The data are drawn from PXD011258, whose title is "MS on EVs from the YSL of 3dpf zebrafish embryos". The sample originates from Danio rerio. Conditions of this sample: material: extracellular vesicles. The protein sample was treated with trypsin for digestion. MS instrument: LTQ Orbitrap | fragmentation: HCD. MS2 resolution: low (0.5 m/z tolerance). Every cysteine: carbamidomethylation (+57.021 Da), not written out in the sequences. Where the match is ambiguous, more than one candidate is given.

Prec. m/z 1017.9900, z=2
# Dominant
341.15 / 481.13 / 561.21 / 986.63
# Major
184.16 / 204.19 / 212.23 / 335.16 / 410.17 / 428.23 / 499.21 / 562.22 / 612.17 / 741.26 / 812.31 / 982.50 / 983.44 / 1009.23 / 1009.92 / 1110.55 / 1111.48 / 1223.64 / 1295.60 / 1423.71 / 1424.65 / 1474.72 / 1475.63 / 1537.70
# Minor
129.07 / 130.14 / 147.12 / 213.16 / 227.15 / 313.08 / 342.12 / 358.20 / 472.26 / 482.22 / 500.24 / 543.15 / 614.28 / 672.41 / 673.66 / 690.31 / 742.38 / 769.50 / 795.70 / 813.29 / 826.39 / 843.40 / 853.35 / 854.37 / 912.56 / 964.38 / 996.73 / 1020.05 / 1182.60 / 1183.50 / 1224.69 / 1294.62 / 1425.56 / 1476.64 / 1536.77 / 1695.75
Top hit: [Delta:H(2)C(2)]-NAESAIEALKEYEPEMGK, probability 90%
Theoretical neutral mass: 2033.9616 Da; Error: +1.9 ppm; Explained intensity: 68%; Cleavages seen: 15 of 17; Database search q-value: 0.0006; Order not fixed by the main ion series: N1-A2, P14-E15
Peak identities: y1 147.12, y2 204.19, y3 335.16, y5 561.21, y6 690.31, y7 853.35, y8 982.50, y9 1110.55, y10 1223.64, y11 1294.62, y12 1423.71, y13 1536.77, y16(2+) 912.56, b2 212.23, b3 341.15, b4 428.23, b5 499.21, b7 741.26, b8 812.31, b11 1182.60, b13 1474.72, y1-H2O 129.07, y1-NH3 130.14, y6-H2O 672.41, y8-H2O 964.38, b4-H2O 410.17, b5-H2O 481.13, a2 184.16, a3 313.08, b6 or y10(2+) 612.17, precursor-H2O(2+) 1009.23, b5 M+1 500.24, y5 M+1 562.22, b7 M+1 742.38, b8 M+1 813.29, y9 M+1 1111.48, y10 M+1 1224.69, b13 M+1 1475.63